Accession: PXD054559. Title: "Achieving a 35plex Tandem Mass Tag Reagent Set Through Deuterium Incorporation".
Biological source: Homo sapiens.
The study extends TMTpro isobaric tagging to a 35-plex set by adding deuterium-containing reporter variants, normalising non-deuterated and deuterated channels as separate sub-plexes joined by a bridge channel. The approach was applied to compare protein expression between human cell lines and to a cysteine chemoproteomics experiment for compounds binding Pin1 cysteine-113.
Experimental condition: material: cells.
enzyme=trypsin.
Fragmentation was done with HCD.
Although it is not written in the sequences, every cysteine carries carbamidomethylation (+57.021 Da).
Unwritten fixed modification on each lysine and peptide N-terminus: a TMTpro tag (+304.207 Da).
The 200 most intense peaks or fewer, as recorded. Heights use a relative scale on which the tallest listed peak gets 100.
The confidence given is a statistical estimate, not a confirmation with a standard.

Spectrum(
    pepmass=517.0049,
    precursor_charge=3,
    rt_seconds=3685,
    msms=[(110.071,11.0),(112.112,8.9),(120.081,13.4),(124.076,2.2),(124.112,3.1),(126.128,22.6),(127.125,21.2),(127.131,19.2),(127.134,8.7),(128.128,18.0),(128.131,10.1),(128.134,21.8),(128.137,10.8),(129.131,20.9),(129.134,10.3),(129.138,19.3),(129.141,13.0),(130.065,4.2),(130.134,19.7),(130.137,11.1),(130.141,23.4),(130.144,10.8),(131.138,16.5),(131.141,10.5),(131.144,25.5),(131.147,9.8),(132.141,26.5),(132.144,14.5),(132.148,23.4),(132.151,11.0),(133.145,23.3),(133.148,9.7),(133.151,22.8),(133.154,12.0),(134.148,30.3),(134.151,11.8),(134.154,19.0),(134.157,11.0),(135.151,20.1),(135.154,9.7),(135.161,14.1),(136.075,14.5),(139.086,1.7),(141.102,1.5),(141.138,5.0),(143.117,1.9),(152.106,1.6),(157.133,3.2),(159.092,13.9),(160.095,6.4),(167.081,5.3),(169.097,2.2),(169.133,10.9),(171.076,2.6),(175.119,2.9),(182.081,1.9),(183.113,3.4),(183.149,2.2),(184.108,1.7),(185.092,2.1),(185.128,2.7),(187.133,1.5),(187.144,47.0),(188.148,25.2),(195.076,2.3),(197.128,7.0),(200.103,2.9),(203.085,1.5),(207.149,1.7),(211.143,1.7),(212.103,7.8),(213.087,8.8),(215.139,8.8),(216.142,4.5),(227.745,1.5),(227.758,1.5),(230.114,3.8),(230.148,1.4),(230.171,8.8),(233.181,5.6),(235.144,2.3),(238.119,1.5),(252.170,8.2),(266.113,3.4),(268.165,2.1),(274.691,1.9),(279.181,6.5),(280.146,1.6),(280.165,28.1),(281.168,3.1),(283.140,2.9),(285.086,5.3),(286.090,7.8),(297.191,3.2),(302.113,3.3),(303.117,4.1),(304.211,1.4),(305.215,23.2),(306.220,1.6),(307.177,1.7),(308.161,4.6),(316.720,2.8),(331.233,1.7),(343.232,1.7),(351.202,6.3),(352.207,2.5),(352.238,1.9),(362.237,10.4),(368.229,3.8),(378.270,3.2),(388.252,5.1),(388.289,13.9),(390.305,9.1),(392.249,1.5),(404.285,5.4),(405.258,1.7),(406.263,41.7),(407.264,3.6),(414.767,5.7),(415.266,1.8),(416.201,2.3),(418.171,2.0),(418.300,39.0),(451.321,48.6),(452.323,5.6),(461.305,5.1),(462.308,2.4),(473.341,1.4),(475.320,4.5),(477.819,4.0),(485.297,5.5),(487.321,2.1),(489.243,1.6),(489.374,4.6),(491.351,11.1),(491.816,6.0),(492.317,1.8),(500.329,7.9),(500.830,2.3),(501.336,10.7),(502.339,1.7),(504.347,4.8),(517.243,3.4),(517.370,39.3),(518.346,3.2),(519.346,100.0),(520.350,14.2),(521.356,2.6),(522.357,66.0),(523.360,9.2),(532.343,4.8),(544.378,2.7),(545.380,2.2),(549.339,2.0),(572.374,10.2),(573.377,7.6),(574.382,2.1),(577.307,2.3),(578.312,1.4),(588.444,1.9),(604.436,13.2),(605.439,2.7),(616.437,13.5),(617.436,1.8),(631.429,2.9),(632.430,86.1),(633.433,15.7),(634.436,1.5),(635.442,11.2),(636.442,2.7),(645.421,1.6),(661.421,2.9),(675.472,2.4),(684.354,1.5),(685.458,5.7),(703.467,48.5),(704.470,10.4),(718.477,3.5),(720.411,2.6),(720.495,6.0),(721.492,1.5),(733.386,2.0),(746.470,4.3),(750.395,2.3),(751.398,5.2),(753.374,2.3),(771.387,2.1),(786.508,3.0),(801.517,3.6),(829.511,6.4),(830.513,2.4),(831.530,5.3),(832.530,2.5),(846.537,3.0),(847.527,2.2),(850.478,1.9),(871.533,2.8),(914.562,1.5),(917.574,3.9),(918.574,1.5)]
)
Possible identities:
* TLLAQT[Dehydrated]LAK (strong, 90%)
PTMs: dehydration on T6 | Monoisotopic mass: 1547.9896 Da | Precursor error: +2.1 ppm | Intensity explained: 66% | Cleavages seen: 8 of 8 | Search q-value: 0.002 | Organism: Homo sapiens | Observed mass: 1547.993 Da | Residues the ladder does not order: none
Fragment annotation: 451.321: y1, 522.357: y2, 635.442: y3, 718.477: y4, 846.537: y5, 917.574: y6, 572.374: y8^2+, 406.263: b1, 519.346: b2, 632.430: b3, 703.467: b4, 831.530: b5, 914.562: b6, 504.347: y2-18, 829.511: y5-17, 414.767: y5-18^2+, 501.336: b2-18, 685.458: b4-18, 378.270: a1, 491.351: a2, 604.436: a3, 675.472: a4, 157.133: int. LA-28, 169.133: int. T[Dehydrated]L-28, 184.108: int. QT[Dehydrated]-28, 185.128: int. LA, 197.128: int. T[Dehydrated]L, 200.103: int. AQ, 212.103: int. QT[Dehydrated], 268.165: int. T[Dehydrated]LA, 283.140: int. AQT[Dehydrated], 305.215: cleaved tag, 126.128: tag reporter, 127.125: tag reporter, 127.131: tag reporter, 127.134: tag reporter, 128.128: tag reporter, 128.131: tag reporter, 128.134: tag reporter, 128.137: tag reporter, 129.131: tag reporter, 129.134: tag reporter, 129.138: tag reporter, 129.141: tag reporter, 130.134: tag reporter, 130.137: tag reporter, 130.141: tag reporter, 130.144: tag reporter, 131.138: tag reporter, 131.141: tag reporter, 131.144: tag reporter, 131.147: tag reporter, 132.141: tag reporter, 132.144: tag reporter, 132.148: tag reporter, 132.151: tag reporter, 133.145: tag reporter, 133.148: tag reporter, 133.151: tag reporter, 133.154: tag reporter, 134.148: tag reporter, 134.151: tag reporter, 134.154: tag reporter, 134.157: tag reporter, 135.151: tag reporter, 135.154: tag reporter, 135.161: tag reporter, 306.220: cleaved tag isotope, 407.264: b1 isotope, 415.266: y5-18^2+ isotope, 452.323: y1 isotope, 502.339: b2-18 isotope, 520.350: b2 isotope, 521.356: b2 2nd isotope, 523.360: y2 isotope, 605.439: a3 isotope, 633.433: b3 isotope, 634.436: b3 2nd isotope, 636.442: y3 isotope, 704.470: b4 isotope, 830.513: y5-17 isotope, 832.530: b5 isotope, 918.574: y6 isotope